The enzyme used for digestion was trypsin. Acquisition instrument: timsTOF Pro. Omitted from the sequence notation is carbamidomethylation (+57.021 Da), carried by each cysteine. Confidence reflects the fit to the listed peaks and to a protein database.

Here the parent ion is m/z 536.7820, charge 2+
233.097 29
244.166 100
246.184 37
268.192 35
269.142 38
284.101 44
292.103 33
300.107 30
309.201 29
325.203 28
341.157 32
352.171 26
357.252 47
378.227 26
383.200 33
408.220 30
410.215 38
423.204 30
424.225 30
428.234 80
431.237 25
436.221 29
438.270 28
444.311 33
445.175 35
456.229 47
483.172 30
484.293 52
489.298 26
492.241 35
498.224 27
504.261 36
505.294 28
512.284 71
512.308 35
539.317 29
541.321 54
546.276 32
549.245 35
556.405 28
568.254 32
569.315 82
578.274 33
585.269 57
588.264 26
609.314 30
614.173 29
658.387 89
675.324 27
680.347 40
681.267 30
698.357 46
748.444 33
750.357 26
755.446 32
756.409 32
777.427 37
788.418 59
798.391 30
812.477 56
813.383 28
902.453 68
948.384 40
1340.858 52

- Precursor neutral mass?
  Evaluating 2 × (m/z − 1.00728) gives 1071.549 Da.

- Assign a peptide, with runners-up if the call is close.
  MEGPGIMLPK
P(correct): 99%

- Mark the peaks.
  233.10: a(2); 244.17: y(2); 357.25: y(3); 378.23: y(7)^2+; 585.27: b(6); 755.45: y(7)

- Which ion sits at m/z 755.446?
  The signal at m/z 755.446 is annotated y(7): the last 7 residues (PGIMLPK), charge 1+.